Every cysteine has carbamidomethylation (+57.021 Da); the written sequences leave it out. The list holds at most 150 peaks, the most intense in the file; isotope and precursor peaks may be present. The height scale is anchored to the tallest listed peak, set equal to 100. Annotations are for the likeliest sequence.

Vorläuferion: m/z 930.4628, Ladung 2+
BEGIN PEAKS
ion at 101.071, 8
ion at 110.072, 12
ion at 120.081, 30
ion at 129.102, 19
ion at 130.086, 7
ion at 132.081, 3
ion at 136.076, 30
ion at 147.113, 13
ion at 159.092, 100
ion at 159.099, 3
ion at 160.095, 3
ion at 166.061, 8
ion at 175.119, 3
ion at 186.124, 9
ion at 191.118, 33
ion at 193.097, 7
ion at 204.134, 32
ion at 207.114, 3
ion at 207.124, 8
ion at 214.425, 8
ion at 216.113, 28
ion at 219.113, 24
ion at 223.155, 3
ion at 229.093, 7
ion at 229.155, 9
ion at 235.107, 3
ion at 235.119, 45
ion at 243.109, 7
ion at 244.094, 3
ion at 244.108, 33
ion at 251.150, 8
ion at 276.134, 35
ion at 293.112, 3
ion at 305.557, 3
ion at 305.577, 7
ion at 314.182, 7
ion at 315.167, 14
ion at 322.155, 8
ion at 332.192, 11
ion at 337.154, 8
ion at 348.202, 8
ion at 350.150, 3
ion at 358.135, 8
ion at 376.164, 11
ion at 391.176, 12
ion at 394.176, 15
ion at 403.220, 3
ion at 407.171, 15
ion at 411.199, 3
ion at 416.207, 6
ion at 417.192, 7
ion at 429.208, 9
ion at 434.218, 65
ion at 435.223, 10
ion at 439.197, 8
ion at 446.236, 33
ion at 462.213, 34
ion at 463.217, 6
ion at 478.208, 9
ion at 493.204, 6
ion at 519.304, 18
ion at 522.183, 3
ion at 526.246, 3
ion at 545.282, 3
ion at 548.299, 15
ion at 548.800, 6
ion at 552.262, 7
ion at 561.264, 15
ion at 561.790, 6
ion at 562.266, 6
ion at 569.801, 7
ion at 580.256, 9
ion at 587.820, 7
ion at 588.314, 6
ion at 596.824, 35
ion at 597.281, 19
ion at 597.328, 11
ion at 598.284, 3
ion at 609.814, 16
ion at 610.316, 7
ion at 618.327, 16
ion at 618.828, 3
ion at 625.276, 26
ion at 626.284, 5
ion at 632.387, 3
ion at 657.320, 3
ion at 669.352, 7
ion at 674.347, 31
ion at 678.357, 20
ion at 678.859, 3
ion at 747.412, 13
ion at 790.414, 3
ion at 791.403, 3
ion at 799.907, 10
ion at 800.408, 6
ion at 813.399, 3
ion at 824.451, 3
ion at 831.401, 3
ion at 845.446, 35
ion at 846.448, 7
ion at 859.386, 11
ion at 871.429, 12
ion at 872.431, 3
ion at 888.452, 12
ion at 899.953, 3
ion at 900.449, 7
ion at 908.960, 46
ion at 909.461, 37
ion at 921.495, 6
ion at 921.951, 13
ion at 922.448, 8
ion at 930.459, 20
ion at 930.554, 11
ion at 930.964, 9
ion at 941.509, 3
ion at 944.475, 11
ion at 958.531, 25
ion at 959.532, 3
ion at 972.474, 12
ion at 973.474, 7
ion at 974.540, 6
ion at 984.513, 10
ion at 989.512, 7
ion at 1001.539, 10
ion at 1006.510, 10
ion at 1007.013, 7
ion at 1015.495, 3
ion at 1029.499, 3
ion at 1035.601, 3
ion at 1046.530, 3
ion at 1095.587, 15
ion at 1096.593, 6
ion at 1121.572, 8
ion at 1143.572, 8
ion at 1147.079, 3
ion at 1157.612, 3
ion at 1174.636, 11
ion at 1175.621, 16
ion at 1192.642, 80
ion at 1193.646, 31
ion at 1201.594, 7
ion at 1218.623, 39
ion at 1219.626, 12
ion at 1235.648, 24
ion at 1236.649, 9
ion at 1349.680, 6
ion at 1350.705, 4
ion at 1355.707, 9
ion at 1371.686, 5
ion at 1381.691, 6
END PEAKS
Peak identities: y1 +K at 147.113 | y2 +G at 204.134 | y3 +Q at 332.192 | y4 +N at 446.236 | y5 +D at 561.264 | y6 +L at 674.347 | y8 +GR[Deamidated] at 888.452 | y9 +L at 1001.539 | y10++ +H at 569.801 | y11 +P at 1235.648 | y11++ at 618.327 | b2 +AF at 219.113 | b3 +G at 276.134 | b4 +W at 462.213 | b5 +Y at 625.276 | b7 +PH at 859.386 | b8 +L at 972.474 | b9 +G at 1029.499 | y1-H2O at 129.102 | y1-NH3 at 130.086 | y2-H2O at 186.124 | y3-H2O at 314.182 | y3-NH3 at 315.167 | y4-NH3 at 429.208 | y6-NH3 at 657.320 | y8-NH3 at 871.429 | y9-NH3 at 984.513 | y10-NH3 at 1121.572 | y11-NH3 at 1218.623 | y11-NH3++ at 609.814 | y12-NH3 at 1381.691 | a2 at 191.118 | a4 at 434.218 | a5 at 597.281 | a8 at 944.475 | precursor-NH3++ at 921.951 | precursor++ at 930.459 | internal PH-CO at 207.124 | internal GW-CO at 216.113 | internal HL-CO at 223.155 | internal PH at 235.119 | internal NQ at 243.109 | internal GW at 244.108 | internal HL at 251.150 | internal WY-CO at 322.155 | internal PHL at 348.202 | internal WY at 350.150 | internal DNQ at 358.135 | internal FGW at 391.176 | internal GWY at 407.171 | Q immonium at 101.071 | H immonium at 110.072 | F immonium at 120.081 | Y immonium at 136.076 | W immonium at 159.092 | W immonium isotope at 160.095 | a4 isotope at 435.223 | b4 isotope at 463.217 | y5 isotope at 562.266 | a5 isotope at 598.284 | y11-NH3++ isotope at 610.316 | y11++ isotope at 618.828 | b5 isotope at 626.284 | y8-NH3 isotope at 872.431 | precursor-NH3++ isotope at 922.448 | precursor++ isotope at 930.964 | b8 isotope at 973.474 | y11-NH3 isotope at 1219.626 | y11 isotope at 1236.649
Interpretation: AFGWYPHLGR[Deamidated]LDNQGK
Confidence: very likely, 90%
Modified residues: citrullination on R10
Elemental formula: C86H122N24O23
Monoisotopic mass: 1858.9115 Da
Matched intensity: 59%
Bonds covered: 14 of 15
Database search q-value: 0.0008
Protein match: Lactadherin (Mfge8, P21956)
Position in protein: 337-352
Precursor neutral mass: 1858.911 Da
Stretches of unproven order: A1-F2

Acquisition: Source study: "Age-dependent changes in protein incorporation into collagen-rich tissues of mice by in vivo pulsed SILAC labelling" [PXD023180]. The specimen is from Mus musculus. The sample: treatment: pulsed SILAC heavy lysine diet. Protein digestion was performed with trypsin. Fragmentation type: HCD.